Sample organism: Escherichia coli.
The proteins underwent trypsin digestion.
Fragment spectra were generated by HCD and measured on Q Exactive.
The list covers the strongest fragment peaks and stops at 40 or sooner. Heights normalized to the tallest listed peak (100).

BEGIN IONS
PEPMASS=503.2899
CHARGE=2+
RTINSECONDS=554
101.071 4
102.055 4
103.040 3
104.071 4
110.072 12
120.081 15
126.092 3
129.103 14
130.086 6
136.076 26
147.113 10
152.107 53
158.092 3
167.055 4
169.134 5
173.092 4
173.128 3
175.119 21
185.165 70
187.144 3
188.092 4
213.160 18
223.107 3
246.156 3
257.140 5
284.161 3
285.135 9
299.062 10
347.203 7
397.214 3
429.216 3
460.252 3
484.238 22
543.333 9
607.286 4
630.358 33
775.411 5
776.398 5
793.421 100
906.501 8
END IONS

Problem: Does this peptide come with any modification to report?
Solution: Yes. Modification entry: crotonylation on K5.

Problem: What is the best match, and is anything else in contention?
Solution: VIYSK[Crotonyl]TAR
Confidence: 0.99

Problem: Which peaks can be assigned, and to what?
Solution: 175.119 -> y1 +R | 246.156 -> y2 +A | 347.203 -> y3 +T | 630.358 -> y5 +SK[Crotonyl] | 793.421 -> y6 +Y | 397.214 -> y6 2+ | 906.501 -> y7 +I | 213.160 -> b2 +VI | 158.092 -> y1-NH3 | 775.411 -> y6-H2O | 776.398 -> y6-NH3 | 185.165 -> a2 | 173.092 -> int. TA | 284.161 -> int. SK[Crotonyl] | 136.076 -> Imm-Y